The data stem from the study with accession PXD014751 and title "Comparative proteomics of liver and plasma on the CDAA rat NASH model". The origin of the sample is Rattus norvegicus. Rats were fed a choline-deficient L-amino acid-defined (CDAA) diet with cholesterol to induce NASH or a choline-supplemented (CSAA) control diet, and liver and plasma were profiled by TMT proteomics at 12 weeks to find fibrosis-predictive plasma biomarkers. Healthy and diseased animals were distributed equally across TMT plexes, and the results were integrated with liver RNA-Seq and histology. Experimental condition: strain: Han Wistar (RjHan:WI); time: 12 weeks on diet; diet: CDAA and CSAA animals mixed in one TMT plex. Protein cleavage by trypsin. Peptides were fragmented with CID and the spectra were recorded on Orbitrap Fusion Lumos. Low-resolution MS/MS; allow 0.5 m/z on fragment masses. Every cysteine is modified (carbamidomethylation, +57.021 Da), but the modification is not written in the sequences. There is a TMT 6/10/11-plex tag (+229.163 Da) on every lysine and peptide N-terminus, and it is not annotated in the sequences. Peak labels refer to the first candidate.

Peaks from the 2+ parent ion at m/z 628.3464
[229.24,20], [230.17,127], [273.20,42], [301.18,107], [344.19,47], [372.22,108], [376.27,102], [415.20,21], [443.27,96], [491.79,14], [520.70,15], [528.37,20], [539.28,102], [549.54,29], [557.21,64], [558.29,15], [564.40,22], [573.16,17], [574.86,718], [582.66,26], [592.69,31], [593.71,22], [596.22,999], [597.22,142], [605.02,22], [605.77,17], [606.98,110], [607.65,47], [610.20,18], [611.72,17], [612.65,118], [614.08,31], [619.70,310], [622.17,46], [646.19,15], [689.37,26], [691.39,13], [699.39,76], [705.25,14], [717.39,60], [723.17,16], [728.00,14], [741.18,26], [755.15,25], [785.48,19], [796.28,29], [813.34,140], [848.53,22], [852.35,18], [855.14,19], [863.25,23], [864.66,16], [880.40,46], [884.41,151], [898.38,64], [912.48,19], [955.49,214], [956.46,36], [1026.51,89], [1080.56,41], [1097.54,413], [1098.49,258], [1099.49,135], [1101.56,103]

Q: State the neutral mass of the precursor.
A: The expression (m/z − 1.00728) × 2 evaluates to 1254.678 Da.

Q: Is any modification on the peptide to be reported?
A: No, there is none to report.

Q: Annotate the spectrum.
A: y1 +K = 376.27 | y2 +Y = 539.28 | y4 +NC = 813.34 | y5 +A = 884.41 | y6 +A = 955.49 | b1 +A = 301.18 | b2 +A = 372.22 | b3 +A = 443.27 | b4 +N = 557.21 | b5 +C = 717.39 | b6 +Y = 880.40 | y4-NH3 = 796.28 | a1 = 273.20 | a2 = 344.19 | a3 = 415.20 | a5 = 689.37 | precursor-H2O²⁺ = 619.70 | b4 13C = 558.29 | y6 13C = 956.46

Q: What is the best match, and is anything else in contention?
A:
- AAANCYK | 99%

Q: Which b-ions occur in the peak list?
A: b1, b2, b3, b4, b5 and b6.

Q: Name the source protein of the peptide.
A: Adenosine kinase (Adk, Q64640), residues 155 to 161.